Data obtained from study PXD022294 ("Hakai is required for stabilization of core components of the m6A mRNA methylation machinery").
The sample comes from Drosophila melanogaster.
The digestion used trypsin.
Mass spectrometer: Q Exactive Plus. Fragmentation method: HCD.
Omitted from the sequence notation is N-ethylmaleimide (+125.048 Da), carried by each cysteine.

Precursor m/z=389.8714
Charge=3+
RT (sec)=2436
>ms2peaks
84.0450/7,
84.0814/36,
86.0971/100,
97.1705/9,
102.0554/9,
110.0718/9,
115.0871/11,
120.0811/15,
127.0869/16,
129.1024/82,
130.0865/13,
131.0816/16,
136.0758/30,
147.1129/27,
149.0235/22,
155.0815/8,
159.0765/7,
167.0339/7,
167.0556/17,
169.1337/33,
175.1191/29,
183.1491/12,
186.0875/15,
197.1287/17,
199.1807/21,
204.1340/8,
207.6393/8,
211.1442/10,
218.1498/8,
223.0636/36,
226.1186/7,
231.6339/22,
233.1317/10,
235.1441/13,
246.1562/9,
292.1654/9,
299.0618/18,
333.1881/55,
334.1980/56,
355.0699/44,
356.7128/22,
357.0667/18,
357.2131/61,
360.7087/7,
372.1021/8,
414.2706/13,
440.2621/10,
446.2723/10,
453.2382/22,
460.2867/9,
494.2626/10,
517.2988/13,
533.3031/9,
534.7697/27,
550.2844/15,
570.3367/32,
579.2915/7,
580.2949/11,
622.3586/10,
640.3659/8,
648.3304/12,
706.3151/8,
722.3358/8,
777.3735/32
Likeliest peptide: VYKEDSLSAR (0.99)
Chemical formula: C50H82N14O18 | Theoretical neutral mass: 1166.5932 Da | Error: -0.7 ppm | Bond coverage: 9 of 9 | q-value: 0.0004 | Precursor neutral mass: 1166.592 Da
Fragment annotation:
84.05	imm. E-H2O
84.08	imm. K-NH3
86.10	imm. L/I
102.06	imm. E
136.08	imm. Y
175.12	y1
235.14	a2
246.16	y2
333.19	y3
446.27	y4
453.24	y8 2+
533.30	y5
534.77	y9 2+
648.33	y6
722.34	b6
777.37	y7